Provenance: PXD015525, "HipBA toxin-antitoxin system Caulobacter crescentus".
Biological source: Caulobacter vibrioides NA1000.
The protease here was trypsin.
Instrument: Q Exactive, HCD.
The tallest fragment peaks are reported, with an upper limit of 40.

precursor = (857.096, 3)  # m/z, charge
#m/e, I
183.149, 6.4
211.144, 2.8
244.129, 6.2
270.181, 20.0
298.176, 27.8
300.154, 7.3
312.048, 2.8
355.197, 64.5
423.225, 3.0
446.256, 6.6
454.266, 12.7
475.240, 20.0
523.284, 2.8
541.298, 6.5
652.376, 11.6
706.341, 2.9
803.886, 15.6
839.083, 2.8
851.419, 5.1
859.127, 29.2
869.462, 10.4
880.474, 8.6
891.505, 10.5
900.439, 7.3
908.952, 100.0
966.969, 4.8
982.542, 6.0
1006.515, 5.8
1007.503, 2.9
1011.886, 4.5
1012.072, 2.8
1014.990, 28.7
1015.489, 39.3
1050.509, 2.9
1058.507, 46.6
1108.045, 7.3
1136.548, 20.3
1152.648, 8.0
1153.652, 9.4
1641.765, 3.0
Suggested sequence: [+27.9949]-VGIGVSPDPLPEEGLFTRSDHYR
How sure: 40%
Runners-up: anything else (60%)
Fragment annotation: 908.952 is y15²⁺, 355.197 is b4, 1058.507 is y18²⁺, 1015.489 is y17²⁺ isotope, 1014.990 is y17²⁺, 298.176 is b3, 1136.548 is y20²⁺, 270.181 is a3, 475.240 is y3, 803.886 is y13²⁺, 454.266 is b5, 900.439 is y15-NH3²⁺, 1108.045 is y19²⁺, 300.154 is EGL internal, 541.298 is b6, 183.149 is PL-CO internal, 244.129 is GVS internal, 851.419 is precursor-NH3³⁺, 423.225 is PDPL internal, 211.144 is PL internal, 523.284 is b6-H2O